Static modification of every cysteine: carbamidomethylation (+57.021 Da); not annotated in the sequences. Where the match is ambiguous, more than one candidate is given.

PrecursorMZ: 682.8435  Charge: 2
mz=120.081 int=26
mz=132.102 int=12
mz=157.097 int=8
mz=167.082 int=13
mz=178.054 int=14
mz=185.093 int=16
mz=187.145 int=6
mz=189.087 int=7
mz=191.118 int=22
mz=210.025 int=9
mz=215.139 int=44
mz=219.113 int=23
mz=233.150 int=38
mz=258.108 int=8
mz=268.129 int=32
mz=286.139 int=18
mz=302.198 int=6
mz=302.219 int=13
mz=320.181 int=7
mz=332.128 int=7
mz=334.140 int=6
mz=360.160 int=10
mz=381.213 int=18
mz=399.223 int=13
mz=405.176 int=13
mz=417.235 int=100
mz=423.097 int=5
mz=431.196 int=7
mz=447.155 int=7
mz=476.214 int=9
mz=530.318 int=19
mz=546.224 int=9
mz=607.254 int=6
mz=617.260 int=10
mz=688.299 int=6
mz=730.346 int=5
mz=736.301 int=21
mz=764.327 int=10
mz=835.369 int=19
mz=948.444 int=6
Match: AFADAMEVIPSTL
ID confidence: almost certain, 99%
Other contenders: nothing close
Mass error: +2.3 ppm
Matched intensity: 82%
Source protein: T-complex protein 1 subunit delta (CCT4, P50991)
Position in protein: 453-465
Protein's organism: Homo sapiens
Specificity: one end was not made by the enzyme
Stretches of unproven order: A1-F2, A3-D4
Peak labels:
y1 +L: 132.10
y2 +T: 233.15
y3 +S: 320.18
y4 +P: 417.24
y5 +I: 530.32
b2 +AF: 219.11
b4 +AD: 405.18
b5 +A: 476.21
b6 +M: 607.25
b7 +E: 736.30
b8 +V: 835.37
b9 +I: 948.44
y2-H2O: 215.14
y4-H2O: 399.22
a2: 191.12
internal PS-CO: 157.10
internal PS-H2O: 167.08
internal PS: 185.09
internal ST: 189.09
internal ADA: 258.11
internal PST-H2O: 268.13
internal PST: 286.14
internal AME: 332.13
internal FAD: 334.14
internal MEV: 360.16
internal AMEV: 431.20
internal DAME: 447.16
imm(F): 120.08

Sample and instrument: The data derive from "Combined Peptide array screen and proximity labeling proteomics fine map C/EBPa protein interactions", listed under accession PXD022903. Organism: Homo sapiens. The protein sample was treated with trypsin for digestion. The spectra were recorded with HCD fragmentation.